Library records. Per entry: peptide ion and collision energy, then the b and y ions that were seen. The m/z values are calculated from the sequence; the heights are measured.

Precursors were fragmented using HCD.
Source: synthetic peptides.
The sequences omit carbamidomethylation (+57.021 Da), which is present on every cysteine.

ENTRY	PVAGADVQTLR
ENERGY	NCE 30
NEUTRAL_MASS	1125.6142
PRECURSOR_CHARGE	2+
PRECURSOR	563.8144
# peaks
175.119 : 3% [y1+]
197.128 : 39% [b2+]
268.166 : 13% [b3+]
288.203 : 1% [y2+]
325.187 : 3% [b4+]
389.251 : 2% [y3+]
396.224 : 2% [b5+]
465.754 : 1% [y9++]
511.251 : 2% [b6+]
517.309 : 4% [y4+]
616.378 : 11% [y5+]
731.405 : 10% [y6+]
802.442 : 6% [y7+]
859.463 : 29% [y8+]
930.500 : 100% [y9+]
1029.569 : 15% [y10+]
$$$$

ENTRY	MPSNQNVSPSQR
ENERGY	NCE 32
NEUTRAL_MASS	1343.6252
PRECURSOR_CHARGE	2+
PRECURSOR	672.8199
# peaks
175.119 : 19% [y1+]
229.101 : 11% [b2+]
303.178 : 5% [y2+]
316.133 : 13% [b3+]
390.210 : 6% [y3+]
430.175 : 12% [b4+]
487.262 : 63% [y4+]
558.234 : 8% [b5+]
574.294 : 100% [y5+]
607.300 : 74% [y11++]
771.345 : 7% [b7+]
787.406 : 57% [y7+]
858.377 : 5% [b8+]
915.464 : 25% [y8+]
1029.507 : 26% [y9+]
1116.539 : 43% [y10+]
1213.592 : 19% [y11+]
$$$$

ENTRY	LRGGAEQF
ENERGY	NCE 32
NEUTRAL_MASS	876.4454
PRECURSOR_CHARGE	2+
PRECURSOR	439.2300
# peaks
166.086 : 60% [y1+]
228.140 : 2% [b5++]
270.192 : 7% [b2+]
292.661 : 5% [b6++]
294.145 : 2% [y2+]
327.214 : 1% [b3+]
384.235 : 7% [b4+]
455.272 : 60% [b5+]
584.315 : 100% [b6+]
712.374 : 30% [b7+]
$$$$

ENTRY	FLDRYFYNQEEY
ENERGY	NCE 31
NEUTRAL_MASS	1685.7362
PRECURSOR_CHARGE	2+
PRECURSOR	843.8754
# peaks
182.081 : 70% [y1+]
261.160 : 16% [b2+]
311.124 : 10% [y2+]
376.187 : 7% [b3+]
440.166 : 6% [y3+]
503.245 : 6% [b7++]
532.288 : 32% [b4+]
560.267 : 27% [b8++]
568.225 : 3% [y4+]
624.296 : 38% [b9++]
682.268 : 5% [y5+]
688.817 : 15% [b10++]
695.351 : 33% [b5+]
842.420 : 90% [b6+]
1005.483 : 100% [b7+]
1119.526 : 80% [b8+]
1247.584 : 55% [b9+]
1376.627 : 57% [b10+]
1426.591 : 8% [y10+]
1505.670 : 12% [b11+]
$$$$

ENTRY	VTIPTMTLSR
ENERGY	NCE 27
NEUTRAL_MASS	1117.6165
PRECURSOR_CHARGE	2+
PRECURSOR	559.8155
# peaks
201.123 : 13% [b2+]
403.215 : 53% [y7++]
459.758 : 18% [y8++]
476.283 : 2% [y4+]
607.323 : 5% [y5+]
708.371 : 6% [y6+]
805.424 : 100% [y7+]
918.508 : 10% [y8+]
1019.555 : 2% [y9+]
$$$$

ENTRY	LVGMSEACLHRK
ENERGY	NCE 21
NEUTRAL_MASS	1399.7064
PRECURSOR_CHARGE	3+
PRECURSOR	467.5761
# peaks
213.160 : 9% [b2+]
270.181 : 1% [b3+]
500.753 : 3% [y8++]
566.273 : 2% [y9++]
594.784 : 100% [y10++]
644.318 : 14% [y11++]
$$$$

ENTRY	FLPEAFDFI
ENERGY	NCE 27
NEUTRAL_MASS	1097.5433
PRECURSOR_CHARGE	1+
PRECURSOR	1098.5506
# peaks
261.160 : 6% [b2+]
279.170 : 10% [y2+]
394.197 : 3% [y3+]
487.255 : 6% [b4+]
558.292 : 20% [b5+]
612.303 : 5% [y5+]
705.361 : 12% [b6+]
741.345 : 3% [y6+]
820.388 : 20% [b7+]
838.398 : 100% [y7+]
951.482 : 4% [y8+]
967.456 : 8% [b8+]
$$$$

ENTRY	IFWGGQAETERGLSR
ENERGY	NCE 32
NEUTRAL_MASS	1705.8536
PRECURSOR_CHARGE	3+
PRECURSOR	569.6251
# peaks
175.119 : 5% [y1+]
261.160 : 8% [b2+]
409.728 : 2% [y7++]
432.257 : 2% [y4+]
474.249 : 1% [y8++]
509.767 : 3% [y9++]
573.797 : 2% [y10++]
602.307 : 9% [y11++]
630.818 : 61% [y12++]
723.858 : 100% [y13++]
797.392 : 25% [y14++]
$$$$

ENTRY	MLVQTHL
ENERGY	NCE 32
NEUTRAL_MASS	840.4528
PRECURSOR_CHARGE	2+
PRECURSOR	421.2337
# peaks
132.102 : 4% [y1+]
245.132 : 41% [b2+]
269.161 : 99% [y2+]
299.171 : 4% [y5++]
344.200 : 2% [b3+]
370.208 : 65% [y3+]
498.267 : 29% [y4+]
597.336 : 100% [y5+]
710.420 : 36% [y6+]
$$$$

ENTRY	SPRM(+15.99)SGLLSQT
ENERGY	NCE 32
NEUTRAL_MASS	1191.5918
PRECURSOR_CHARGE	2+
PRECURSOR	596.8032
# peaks
120.066 : 9% [y1+]
185.092 : 2% [b2+]
248.124 : 16% [y2+]
316.645 : 6% [b6++]
335.156 : 11% [y3+]
341.193 : 4% [b3+]
373.187 : 18% [b7++]
429.729 : 17% [b8++]
448.240 : 2% [y4+]
473.245 : 13% [b9++]
488.229 : 3% [b4+]
537.274 : 4% [b10++]
575.261 : 4% [b5+]
632.282 : 16% [b6+]
745.366 : 100% [b7+]
858.450 : 88% [b8+]
945.482 : 36% [b9+]
1073.541 : 4% [b10+]
$$$$

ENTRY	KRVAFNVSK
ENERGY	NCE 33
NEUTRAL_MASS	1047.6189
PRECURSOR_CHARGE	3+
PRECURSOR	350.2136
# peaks
147.113 : 44% [y1+]
192.640 : 2% [b3++]
228.158 : 5% [b4++]
234.145 : 100% [y2+]
285.203 : 9% [b2+]
301.692 : 8% [b5++]
333.213 : 22% [y3+]
358.714 : 5% [b6++]
384.272 : 4% [b3+]
447.256 : 18% [y4+]
455.309 : 19% [b4+]
460.769 : 3% [y8++]
594.325 : 6% [y5+]
602.377 : 22% [b5+]
716.420 : 30% [b6+]
$$$$

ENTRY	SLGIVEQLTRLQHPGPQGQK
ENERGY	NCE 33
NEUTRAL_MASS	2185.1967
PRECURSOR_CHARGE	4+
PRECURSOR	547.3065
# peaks
147.113 : 18% [y1+]
201.123 : 57% [b2+]
258.145 : 28% [b3+]
275.171 : 1% [y2+]
332.193 : 8% [y3+]
356.193 : 38% [y7++]
371.229 : 6% [b4+]
424.722 : 4% [y8++]
460.251 : 2% [y4+]
529.962 : 5% [y14+++]
545.294 : 1% [y10++]
557.304 : 15% [y5+]
572.976 : 12% [y15+++]
605.999 : 34% [y16+++]
614.326 : 19% [y6+]
623.344 : 2% [y11++]
643.694 : 7% [y17+++]
662.701 : 36% [y18+++]
673.868 : 16% [y12++]
711.378 : 100% [y7+]
727.398 : 2% [b7+]
730.410 : 29% [y13++]
794.439 : 40% [y14++]
840.483 : 4% [b8+]
848.437 : 12% [y8+]
858.961 : 64% [y15++]
908.495 : 41% [y16++]
$$$$